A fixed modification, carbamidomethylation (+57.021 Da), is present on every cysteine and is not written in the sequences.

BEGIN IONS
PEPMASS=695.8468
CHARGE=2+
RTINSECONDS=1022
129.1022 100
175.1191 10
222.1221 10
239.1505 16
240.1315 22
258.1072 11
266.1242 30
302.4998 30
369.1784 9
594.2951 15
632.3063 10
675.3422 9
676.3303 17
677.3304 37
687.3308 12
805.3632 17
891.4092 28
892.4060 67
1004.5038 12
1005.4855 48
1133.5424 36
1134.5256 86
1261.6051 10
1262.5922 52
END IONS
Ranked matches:
- KQELSEAEQ(+0.98)ATR (confidence 90%)
Mods: deamidation on Q9
Calculated monoisotopic mass: 1389.6736 Da
Bonds covered: 7 of 11
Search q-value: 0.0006
Protein match: Complement C3 (C3, P01024)
Location: 428-439
Taxon: Homo sapiens
Stretches of unproven order: A7-T11
Ion assignments:
| m/z | ion |
|---|---|
| 1134.5256 | y10 |
| 892.4060 | y8 |
| 1262.5922 | y11 |
| 1005.4855 | y9 |
| 240.1315 | b2-NH3 |
| 805.3632 | y7 |
| 676.3303 | y6 |
| 239.1505 | b2-H2O |
| 687.3308 | parent-NH3^2 |
| 258.1072 | int. QE |
| 175.1191 | y1 |
| 369.1784 | b3-NH3 |

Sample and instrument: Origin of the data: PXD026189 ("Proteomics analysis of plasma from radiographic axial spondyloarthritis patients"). The specimen is from Homo sapiens. Recorded for this sample: material: depleted plasma; time: baseline; treatment: none (pre-treatment); clinical group: axial spondyloarthritis, responder. Digestion enzyme: trypsin. The mass spectrometer used for acquisition was Q Exactive HF.